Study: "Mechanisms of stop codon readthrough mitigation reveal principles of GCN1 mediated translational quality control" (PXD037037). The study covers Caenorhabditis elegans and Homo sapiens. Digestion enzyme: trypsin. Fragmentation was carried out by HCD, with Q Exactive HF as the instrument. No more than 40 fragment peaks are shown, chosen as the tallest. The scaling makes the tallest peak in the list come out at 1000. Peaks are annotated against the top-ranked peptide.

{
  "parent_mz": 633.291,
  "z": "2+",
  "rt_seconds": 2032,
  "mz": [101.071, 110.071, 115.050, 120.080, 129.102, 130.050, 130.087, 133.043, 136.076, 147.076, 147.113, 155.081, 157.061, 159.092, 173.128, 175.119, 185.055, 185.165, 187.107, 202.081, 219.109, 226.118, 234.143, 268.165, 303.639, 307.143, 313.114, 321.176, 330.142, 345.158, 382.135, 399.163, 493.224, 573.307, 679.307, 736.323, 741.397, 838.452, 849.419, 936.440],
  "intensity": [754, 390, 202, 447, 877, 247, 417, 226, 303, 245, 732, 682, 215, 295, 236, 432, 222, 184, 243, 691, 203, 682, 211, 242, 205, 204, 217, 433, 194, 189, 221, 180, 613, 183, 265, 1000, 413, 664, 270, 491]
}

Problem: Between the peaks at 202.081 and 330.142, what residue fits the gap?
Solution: The match is glutamine (Q): gap 128.061, residue mass 128.059.

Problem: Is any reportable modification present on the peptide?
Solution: No, none to report.

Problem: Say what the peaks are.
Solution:
- Imm-Q, 101.071
- y1-18, 129.102
- y1-17, 130.087
- y1, 147.113
- Imm-W, 159.092
- b2-17, 185.055
- b2, 202.081
- y2, 234.143
- b3-17, 313.114
- y3, 321.176
- b3, 330.142
- b4-18, 399.163
- y5, 493.224
- y6, 679.307
- y7, 736.323
- y8, 849.419
- y9, 936.440

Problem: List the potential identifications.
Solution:
1. SNQSLGWGDSSK	99%

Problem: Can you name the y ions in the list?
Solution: y1, y2, y3, y5, y6, y7, y8 and y9.

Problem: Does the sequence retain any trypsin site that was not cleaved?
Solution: None were missed.